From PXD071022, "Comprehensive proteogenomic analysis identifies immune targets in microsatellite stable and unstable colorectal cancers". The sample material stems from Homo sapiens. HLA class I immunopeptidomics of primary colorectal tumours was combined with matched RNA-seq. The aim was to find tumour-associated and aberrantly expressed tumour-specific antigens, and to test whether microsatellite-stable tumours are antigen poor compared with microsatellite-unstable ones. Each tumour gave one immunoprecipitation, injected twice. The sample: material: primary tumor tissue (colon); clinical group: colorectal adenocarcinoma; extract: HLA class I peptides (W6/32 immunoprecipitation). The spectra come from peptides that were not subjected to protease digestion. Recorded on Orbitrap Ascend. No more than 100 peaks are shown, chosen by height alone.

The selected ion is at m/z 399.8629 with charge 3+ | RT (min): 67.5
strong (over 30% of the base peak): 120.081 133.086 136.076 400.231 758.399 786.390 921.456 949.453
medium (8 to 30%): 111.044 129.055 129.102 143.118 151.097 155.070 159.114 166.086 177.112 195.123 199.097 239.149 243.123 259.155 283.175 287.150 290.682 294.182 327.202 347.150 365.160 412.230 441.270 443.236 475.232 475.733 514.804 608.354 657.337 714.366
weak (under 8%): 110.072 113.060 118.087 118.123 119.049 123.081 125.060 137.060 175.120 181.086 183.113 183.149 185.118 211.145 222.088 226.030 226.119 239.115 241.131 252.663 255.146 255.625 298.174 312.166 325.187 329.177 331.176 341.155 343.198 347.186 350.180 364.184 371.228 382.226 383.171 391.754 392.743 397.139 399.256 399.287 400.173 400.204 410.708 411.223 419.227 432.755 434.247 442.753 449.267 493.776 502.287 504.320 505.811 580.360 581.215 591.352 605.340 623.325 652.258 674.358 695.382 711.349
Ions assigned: 118.09: y1 | 239.12: b2 | 255.63: b4²⁺ | 623.33: b5 | 312.17: b5²⁺ | 786.39: b6 | 949.45: b7 | 475.23: b7²⁺ | 758.40: a6 | 921.46: a7 | 110.07: imm H | 136.08: imm Y
Matches:
  THDRLYYMV 0.80
  THDRIYYMV 0.20